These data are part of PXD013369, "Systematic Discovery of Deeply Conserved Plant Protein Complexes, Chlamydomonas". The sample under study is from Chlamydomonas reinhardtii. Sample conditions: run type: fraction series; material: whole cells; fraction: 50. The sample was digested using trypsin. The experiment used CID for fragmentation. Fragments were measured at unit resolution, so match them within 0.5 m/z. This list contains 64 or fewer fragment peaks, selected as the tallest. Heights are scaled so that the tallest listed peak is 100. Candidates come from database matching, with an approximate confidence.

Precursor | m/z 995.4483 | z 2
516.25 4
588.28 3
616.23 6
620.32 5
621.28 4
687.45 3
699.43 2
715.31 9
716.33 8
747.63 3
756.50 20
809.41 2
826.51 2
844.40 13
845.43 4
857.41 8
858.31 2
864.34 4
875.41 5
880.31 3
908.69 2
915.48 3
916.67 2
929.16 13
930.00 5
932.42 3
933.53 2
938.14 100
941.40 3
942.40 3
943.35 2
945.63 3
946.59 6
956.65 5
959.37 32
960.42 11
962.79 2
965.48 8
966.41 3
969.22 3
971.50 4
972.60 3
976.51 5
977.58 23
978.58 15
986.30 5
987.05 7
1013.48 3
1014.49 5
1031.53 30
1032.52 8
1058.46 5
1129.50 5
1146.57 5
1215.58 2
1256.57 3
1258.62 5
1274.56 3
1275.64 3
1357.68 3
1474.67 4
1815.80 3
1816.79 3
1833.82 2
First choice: DFSEHVEDVSEAEANRR 99%
Modified residues: none; Molecular formula: C81H124N26O33; Calculated monoisotopic mass: 1988.8824 Da; Error: -0.2 ppm; Bond coverage: 11 of 16; Taxon: Chlamydomonas reinhardtii; Neutral mass: 1988.882 Da; Residues whose order the peaks leave open: F2-E4, A12-E13, A14-R16
Labelled peaks: 588.28 (a5); 616.23 (b5); 687.45 (a6); 699.43 (y6-NH3); 715.31 (b6); 756.50 (y13++); 844.40 (b7); 845.43 (y7); 915.48 (y8-NH3); 929.16 (y16-H2O++); 932.42 (y8); 938.14 (y16++); 941.40 (b8-H2O); 959.37 (b8); 960.42 (b8 M+1); 1013.48 (y9-H2O); 1014.49 (y9-NH3); 1031.53 (y9); 1032.52 (y9 M+1); 1058.46 (b9); 1129.50 (y10-NH3); 1146.57 (y10); 1256.57 (b11-H2O); 1258.62 (y11-NH3); 1274.56 (b11); 1357.68 (y12-NH3); 1474.67 (b13); 1815.80 (b16); 1816.79 (b16 M+1)